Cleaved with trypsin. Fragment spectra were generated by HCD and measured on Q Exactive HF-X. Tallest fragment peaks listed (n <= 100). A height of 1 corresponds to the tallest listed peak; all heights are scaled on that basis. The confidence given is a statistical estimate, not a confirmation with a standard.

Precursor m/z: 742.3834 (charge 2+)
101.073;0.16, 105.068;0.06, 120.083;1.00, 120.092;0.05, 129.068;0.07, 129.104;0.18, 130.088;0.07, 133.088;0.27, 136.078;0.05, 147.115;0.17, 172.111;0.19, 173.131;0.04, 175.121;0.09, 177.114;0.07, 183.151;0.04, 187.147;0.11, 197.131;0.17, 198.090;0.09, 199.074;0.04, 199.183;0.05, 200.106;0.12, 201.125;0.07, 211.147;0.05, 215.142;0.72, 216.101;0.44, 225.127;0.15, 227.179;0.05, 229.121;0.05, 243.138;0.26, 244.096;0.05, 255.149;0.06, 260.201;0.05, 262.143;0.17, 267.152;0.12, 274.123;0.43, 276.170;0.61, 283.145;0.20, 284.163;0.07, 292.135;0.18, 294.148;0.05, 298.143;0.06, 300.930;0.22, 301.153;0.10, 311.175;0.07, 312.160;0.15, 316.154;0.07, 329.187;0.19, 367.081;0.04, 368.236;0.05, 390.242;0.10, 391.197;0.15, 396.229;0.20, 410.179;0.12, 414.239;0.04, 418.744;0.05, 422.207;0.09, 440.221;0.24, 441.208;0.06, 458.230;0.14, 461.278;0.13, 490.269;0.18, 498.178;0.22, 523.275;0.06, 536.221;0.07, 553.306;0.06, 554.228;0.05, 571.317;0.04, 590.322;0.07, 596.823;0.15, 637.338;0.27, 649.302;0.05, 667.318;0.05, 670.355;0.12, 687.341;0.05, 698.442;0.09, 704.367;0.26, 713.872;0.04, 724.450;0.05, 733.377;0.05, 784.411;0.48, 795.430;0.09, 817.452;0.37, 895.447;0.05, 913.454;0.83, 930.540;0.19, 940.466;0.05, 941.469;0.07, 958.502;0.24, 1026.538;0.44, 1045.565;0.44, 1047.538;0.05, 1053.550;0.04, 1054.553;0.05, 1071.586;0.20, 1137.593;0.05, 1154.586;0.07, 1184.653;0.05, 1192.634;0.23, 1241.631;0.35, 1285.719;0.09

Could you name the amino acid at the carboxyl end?
R, that is, arginine.

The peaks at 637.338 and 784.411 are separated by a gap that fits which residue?
Gap of 147.073 observed, consistent with residue mass 147.068 for phenylalanine (F).

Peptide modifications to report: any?
No, there is none to report.

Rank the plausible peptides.
EISQIEFFVDTR
How sure: very high

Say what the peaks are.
{"y1": 175.121, "y2": 276.170, "y3": 391.197, "y4": 490.269, "y5": 637.338, "y6": 784.411, "y7": 913.454, "y8": 1026.538, "y10": 1241.631, "b2": 243.138, "b4": 458.230, "b5": 571.317, "y7-H2O": 895.447, "b2-H2O": 225.127, "b3-H2O": 312.160, "b4-H2O": 440.221, "b4-NH3": 441.208, "b5-H2O": 553.306, "a2": 215.142, "parent-H2O++": 733.377, "internal IS-CO": 173.131, "internal SQ-H2O": 198.090, "internal IS": 201.125, "internal SQ": 216.101, "internal VDT-H2O": 298.143, "internal ISQ-H2O": 311.175, "internal VDT": 316.154, "internal ISQ": 329.187, "imm(Q)": 101.073, "imm(F)": 120.083}
Apparently also in the isolation window: GSFFDLLNEAKDK/2 at m/z 742.38, with y1 147.115, y2 262.143, b3 292.135, y3 390.242, y4 461.278, b5 554.228, y5 590.322, b6 667.318, y6 704.367, y7 817.452, y8 930.540, y9 1045.565, y10 1192.634